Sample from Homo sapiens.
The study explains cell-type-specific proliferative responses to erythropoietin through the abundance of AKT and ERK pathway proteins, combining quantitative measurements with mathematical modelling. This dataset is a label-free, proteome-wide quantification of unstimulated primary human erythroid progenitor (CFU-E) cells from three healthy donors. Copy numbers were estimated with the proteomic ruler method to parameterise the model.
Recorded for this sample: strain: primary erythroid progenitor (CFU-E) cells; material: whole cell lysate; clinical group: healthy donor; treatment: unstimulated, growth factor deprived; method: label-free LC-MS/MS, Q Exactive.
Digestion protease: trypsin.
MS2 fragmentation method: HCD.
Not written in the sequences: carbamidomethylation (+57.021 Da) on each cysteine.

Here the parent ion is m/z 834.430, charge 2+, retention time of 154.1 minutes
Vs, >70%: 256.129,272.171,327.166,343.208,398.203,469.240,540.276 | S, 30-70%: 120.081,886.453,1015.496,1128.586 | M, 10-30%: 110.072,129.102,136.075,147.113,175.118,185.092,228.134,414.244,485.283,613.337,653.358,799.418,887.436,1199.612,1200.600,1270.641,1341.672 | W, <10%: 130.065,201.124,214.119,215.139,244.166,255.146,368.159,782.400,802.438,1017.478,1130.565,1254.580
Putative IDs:
1. [Acetyl]-AAAAAAALESWQAAAPR (prob. 99%)
Modifications: acetylation on the N-terminus; Share of listed intensity explained: 83%; Bonds covered: 15 of 16; Stretches of unproven order: A1-A2
Fragment ions:
398.203: b5
469.240: b6
327.166: b4
343.208: y3
256.129: b3
272.171: y2
540.276: b7
1015.496: y9
1128.586: y10
886.453: y8
185.092: b2
653.358: b8
175.118: y1
1199.612: y11
1270.641: y12
799.418: y7
485.283: y5
414.244: y4
613.337: y6
1341.672: y13
228.134: a3
782.400: b9
255.146: y2-NH3
214.119: internal AAA